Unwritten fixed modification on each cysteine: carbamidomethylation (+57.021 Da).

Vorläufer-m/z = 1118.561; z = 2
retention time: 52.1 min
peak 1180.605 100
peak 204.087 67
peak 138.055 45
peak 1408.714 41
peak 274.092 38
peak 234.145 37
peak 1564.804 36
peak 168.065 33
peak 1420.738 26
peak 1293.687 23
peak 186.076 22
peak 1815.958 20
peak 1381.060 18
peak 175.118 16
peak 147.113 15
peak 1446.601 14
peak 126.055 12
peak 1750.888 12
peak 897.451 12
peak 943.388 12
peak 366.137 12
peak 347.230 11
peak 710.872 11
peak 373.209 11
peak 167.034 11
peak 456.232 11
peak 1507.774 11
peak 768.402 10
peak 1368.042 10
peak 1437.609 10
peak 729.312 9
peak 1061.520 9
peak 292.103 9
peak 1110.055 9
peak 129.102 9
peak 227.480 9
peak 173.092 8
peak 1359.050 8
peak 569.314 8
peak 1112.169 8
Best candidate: LDGAEWGVDLPSVEAQLGSHR
How sure: 90%
Modifications: none; Calculated monoisotopic mass: 2235.0920 Da; Matched intensity: 37%; Bond coverage: 11 of 20; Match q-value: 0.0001; Protein's organism: Bos taurus; Observed mass: 2235.107 Da; Order taken from the database: L1-E5, P11-V13, A15-Q16, G18-H20
Peak annotations: [(175.118, "y1"), (456.232, "y4"), (569.314, "y5"), (729.312, "b7"), (768.402, "y7"), (897.451, "y8"), (1180.605, "y11"), (1293.687, "y12"), (1408.714, "y13"), (1507.774, "y14"), (1564.804, "y15"), (1750.888, "y16")]

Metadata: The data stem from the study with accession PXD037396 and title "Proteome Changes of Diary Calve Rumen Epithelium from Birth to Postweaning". Sample origin: Bos taurus. Proteins were digested with trypsin. Acquisition details: instrument Q Exactive HF, fragmentation HCD.